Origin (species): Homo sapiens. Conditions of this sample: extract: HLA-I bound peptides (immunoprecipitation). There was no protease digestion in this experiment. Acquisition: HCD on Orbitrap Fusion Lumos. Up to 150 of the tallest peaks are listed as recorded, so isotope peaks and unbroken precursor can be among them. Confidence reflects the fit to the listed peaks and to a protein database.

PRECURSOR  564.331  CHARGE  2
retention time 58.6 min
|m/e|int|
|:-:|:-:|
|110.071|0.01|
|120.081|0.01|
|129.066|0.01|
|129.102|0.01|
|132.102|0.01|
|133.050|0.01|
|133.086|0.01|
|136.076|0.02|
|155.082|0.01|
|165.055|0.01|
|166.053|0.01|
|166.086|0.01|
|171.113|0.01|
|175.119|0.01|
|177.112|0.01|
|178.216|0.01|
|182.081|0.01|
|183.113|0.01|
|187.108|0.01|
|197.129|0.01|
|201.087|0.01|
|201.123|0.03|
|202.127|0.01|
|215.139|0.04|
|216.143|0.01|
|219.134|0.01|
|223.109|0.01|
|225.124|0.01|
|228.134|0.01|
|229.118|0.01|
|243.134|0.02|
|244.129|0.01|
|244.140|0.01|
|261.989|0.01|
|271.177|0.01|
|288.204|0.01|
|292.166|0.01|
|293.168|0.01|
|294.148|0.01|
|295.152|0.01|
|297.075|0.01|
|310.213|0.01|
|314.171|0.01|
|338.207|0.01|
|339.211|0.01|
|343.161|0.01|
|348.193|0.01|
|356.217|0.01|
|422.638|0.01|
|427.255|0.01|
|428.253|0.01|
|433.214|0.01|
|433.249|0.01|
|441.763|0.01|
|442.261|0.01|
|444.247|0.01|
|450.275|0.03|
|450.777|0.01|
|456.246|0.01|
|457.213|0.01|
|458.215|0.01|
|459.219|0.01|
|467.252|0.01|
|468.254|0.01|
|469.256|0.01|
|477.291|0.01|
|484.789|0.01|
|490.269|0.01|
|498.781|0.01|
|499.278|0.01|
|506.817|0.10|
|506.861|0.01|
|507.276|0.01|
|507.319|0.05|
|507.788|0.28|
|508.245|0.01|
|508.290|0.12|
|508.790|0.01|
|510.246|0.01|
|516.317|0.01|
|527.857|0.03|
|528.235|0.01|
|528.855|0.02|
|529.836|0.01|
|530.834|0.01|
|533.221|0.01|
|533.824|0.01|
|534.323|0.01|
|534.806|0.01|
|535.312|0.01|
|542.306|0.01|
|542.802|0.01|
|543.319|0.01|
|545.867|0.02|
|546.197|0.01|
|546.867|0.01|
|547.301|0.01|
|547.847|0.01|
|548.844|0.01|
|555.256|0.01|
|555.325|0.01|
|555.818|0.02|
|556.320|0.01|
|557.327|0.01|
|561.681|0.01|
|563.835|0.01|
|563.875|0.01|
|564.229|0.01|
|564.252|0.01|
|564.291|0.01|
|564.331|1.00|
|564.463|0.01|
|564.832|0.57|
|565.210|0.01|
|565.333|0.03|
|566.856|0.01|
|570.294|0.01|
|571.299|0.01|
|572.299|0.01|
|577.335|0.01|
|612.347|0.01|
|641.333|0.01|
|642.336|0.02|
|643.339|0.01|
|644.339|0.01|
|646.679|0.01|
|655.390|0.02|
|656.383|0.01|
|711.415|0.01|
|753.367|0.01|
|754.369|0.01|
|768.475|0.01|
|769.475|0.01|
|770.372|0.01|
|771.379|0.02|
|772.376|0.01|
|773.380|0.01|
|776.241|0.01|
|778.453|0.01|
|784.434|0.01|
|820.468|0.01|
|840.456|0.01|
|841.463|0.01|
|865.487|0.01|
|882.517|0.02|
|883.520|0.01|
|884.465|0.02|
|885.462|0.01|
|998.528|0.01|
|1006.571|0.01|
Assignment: DLNIRVERL [very strong]
Bonds covered: 8 of 8
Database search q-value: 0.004
Protein: UBX domain-containing protein 4 (UBXN4, Q92575)
Position in protein: 194-202
Taxon: Homo sapiens
Observed mass: 1126.647 Da
Stretches of unproven order: none
Marked peaks:
- precursor^2, 564.331
- precursor^2+i, 564.832
- y8^2, 506.817
- y8^2+i, 507.319
- precursor^2+2i, 565.333
- a2, 201.123
- y7^2, 450.275
- y7-NH3, 882.517
- precursor-NH3^2, 555.818
- y5-NH3, 655.390
- b7, 840.456
- b8^2, 498.781
- y7^2+i, 450.777
- b2, 229.118
- b8^2+i, 499.278
- precursor-NH3^2+i, 556.320
- y2, 288.204
- b3, 343.161
- y6-NH3, 768.475
- y7-NH3^2, 441.763
- y7-NH3+i, 883.520
- b7+i, 841.463
- y4, 516.317
- precursor-H2O^2, 555.325
- y1, 132.102
- b5, 612.347
- b8-NH3^2, 490.269
- a2+i, 202.127
- y6-NH3+i, 769.475
- b4, 456.246
- a4, 428.253
- y7-NH3^2+i, 442.261
- b6, 711.415
- y2-NH3, 271.177
Looks chimeric with: EIIEAIYKM[Oxidation] [z=2] - y1 166.053, b2 243.134, y2 294.148, b3 356.217, y3 457.213, y4 570.294, y5 641.333, y6 770.372